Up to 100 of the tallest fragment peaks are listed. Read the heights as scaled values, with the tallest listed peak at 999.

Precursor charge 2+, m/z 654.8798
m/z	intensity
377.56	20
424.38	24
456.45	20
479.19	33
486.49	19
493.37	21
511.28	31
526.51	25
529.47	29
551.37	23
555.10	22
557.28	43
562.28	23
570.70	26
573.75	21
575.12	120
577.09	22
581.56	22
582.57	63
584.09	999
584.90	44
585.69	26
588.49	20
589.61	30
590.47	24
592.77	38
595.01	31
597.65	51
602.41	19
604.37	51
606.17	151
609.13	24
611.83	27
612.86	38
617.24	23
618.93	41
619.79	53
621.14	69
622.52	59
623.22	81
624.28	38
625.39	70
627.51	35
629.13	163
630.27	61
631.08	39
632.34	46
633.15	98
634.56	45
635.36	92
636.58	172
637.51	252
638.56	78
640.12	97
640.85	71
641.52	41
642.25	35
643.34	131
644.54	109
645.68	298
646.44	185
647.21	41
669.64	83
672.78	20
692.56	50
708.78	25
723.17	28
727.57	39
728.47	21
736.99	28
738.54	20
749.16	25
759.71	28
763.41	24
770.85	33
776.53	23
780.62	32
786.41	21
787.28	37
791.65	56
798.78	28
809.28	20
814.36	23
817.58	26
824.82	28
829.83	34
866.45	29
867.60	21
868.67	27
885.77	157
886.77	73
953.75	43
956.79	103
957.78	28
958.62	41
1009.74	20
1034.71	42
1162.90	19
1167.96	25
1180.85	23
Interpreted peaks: 424.38 b5, 575.12 y11-H2O++, 582.57 y5, 584.09 y11++, 622.52 b7-H2O, 669.64 y6, 727.57 b8, 728.47 b8 13C, 780.62 y7-H2O, 885.77 y8, 886.77 y8 13C, 956.79 y9, 957.78 y9 13C, 1034.71 b11, 1162.90 b12
Likeliest peptide: AAPLASESPPLKK
Assignment confidence: secure, 99%
Other contenders: nothing close
Modified residues: none | Precursor mass error: +0.1 ppm | Bond coverage: 7 of 12

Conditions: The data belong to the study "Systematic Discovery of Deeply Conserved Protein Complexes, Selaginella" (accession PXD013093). In terms of species, the sample is from Selaginella moellendorffii. Enzyme: trypsin. The instrument in this experiment was Orbitrap Fusion Lumos. Fragment m/z values are accurate only to about 0.5.